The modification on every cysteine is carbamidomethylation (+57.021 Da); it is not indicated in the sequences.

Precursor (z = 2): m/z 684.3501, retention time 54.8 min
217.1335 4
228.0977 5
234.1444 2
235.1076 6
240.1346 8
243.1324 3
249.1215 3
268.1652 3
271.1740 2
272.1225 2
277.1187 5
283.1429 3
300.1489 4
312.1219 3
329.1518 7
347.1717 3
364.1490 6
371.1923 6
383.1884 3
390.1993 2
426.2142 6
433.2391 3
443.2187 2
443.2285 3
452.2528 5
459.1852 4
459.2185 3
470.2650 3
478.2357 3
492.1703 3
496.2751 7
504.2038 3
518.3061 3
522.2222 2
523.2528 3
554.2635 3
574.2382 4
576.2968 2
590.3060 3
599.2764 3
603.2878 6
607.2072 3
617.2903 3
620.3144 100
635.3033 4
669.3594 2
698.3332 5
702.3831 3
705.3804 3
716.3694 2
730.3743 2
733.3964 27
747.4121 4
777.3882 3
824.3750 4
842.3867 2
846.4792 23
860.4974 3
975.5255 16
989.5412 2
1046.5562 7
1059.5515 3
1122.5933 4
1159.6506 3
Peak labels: 620.3144 is y(6)+ | 733.3964 is y(7)+ +L | 846.4792 is y(8)+ +L | 975.5255 is y(9)+ +E | 1122.5933 is y(10)+ +F | 522.2222 is b(5)+ | 635.3033 is b(6)+ +L | 603.2878 is y(6)-NH3+ | 716.3694 is y(7)-NH3+ | 228.0977 is b(3)-H2O+ | 504.2038 is b(5)-H2O+ | 617.2903 is b(6)-H2O+ | 730.3743 is b(7)-H2O+ | 235.1076 is int(SF) | 243.1324 is int(EL) | 249.1215 is int(FE-CO) | 277.1187 is int(FE) | 364.1490 is int(SFE) | 390.1993 is int(FEL)
Plausible peptides:
- GTSFELLPFGSGR (99%)
Mods: none; Calculated mass: 1366.6881 Da; Mass error: -1.8 ppm; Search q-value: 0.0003; Measured neutral mass: 1366.686 Da; Order taken from the database: G1-S3, P8-R13

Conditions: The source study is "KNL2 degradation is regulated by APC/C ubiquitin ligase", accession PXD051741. organism=Arabidopsis thaliana. Conditions of this sample: extract: IgG bead affinity purification, in-gel tryptic digest. Enzymatic digestion was performed using trypsin. For these measurements the instrument was maXis.